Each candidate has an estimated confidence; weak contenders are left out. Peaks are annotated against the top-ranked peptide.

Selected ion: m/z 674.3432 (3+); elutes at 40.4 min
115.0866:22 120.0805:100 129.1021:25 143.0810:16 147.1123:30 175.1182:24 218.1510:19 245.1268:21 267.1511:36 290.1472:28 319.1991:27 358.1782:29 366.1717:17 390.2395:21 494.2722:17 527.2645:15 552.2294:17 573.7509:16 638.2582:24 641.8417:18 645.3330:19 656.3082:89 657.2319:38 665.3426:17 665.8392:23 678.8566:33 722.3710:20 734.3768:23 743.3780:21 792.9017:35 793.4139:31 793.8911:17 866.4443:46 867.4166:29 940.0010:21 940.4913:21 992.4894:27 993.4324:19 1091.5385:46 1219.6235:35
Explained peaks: 147.1123 y1+, 218.1510 y2+, 319.1991 y3+, 390.2395 y4+, 734.3768 y7+, 992.4894 y9+, 1091.5385 y10+, 1219.6235 y11+, 678.8566 y12++, 743.3780 y13++, 792.9017 y14++, 866.4443 y15++, 143.0810 b2+, 290.1472 b3+, 665.3426 b6+, 129.1021 y1-H2O+, 645.3330 y6-H2O+, 115.0866 a2+, 494.2722 int. VEHK, 120.0805 imm(F)
Best match: AAFFVEHKVEEAC(cam)IATAK (0.99)
Calculated monoisotopic mass: 2020.0088 Da
Intensity explained: 54%
Bonds covered: 13 of 17
Stretches of unproven order: A12-I14

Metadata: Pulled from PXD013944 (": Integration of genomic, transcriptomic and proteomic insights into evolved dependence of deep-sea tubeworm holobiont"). Recorded for this sample: organism: Paraescarpia echinospica with endosymbiont; material: trophosome; setting: deep-sea cold seep. The digest was prepared with trypsin. The spectra were recorded on LTQ Orbitrap.